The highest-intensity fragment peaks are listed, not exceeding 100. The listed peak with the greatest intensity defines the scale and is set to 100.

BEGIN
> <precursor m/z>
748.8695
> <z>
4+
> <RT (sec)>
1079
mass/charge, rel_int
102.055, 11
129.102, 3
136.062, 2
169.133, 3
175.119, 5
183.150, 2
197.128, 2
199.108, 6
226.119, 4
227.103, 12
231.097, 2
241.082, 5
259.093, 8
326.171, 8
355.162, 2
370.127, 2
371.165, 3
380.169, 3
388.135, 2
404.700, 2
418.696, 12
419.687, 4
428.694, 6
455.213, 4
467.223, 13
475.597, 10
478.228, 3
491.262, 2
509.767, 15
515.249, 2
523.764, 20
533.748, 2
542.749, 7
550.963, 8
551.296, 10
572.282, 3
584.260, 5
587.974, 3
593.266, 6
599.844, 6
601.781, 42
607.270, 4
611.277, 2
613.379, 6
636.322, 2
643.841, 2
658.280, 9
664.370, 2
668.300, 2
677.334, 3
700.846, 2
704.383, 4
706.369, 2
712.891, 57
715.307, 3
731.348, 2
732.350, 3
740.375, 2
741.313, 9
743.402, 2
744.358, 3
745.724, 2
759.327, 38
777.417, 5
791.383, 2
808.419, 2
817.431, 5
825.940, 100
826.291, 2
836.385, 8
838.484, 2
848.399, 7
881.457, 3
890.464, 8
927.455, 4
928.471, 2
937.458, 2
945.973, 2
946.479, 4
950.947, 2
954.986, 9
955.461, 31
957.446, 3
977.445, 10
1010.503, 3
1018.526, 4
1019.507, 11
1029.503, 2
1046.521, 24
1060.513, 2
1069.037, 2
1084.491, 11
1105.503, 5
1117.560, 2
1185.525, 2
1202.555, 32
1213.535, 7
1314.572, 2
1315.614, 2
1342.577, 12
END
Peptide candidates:
#1 RQEEDTPVEEEPEPEGRFPQPVKNR	99%
Modifications: none
Calculated mass: 2991.4322 Da
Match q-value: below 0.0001
Protein match: Peptidase M60 domain-containing protein (Amuc_1514, B2ULE8)
Residues: 148-172
Taxon: Akkermansia muciniphila
Neutral mass: 2991.449 Da
Assigned peaks:
102.055: imm E
169.133: int PV-CO
175.119: y1+
197.128: int PV
199.108: int TP
226.119: int PQ
227.103: int EP
231.097: int EE-CO
241.082: int EE-H2O
259.093: int EE
326.171: int PVE
370.127: int EEE-H2O
371.165: b6-H2O++
380.169: b6++
388.135: int EEE
419.687: b7-H2O++
428.694: b7++
455.213: int PVEE
475.597: y12+++
478.228: b8++
533.748: b9-H2O++
542.749: b9++
550.963: y14+++
551.296: y14+++ isotope
584.260: int PVEEE
599.844: y10++
607.270: b10++
613.379: y5+
658.280: b5+
664.370: y11++
704.383: y12-NH3++
712.891: y12++
741.313: b6-H2O+
744.358: parent-H2O++++
759.327: b6+
777.417: y13++
817.431: y14-NH3++
825.940: y14++
838.484: y7+
881.457: y15-H2O++
890.464: y15++
945.973: y16-H2O++
946.479: y16-H2O++ isotope
954.986: y16++
1010.503: y17-H2O++
1019.507: y17++
1069.037: y18++
1084.491: b9+
1117.560: y19++
1213.535: b10+
1342.577: b11+

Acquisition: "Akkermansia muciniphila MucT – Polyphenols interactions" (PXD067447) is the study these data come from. The origin of the sample is Akkermansia muciniphila ATCC BAA-835. Conditions of this sample: strain: MucT (ATCC BAA-835); material: cells; medium: basal medium; treatment: vehicle control; time: 21 h. Peptides were generated by digestion with trypsin. Fragment spectra were generated by HCD and measured on Orbitrap Exploris 480.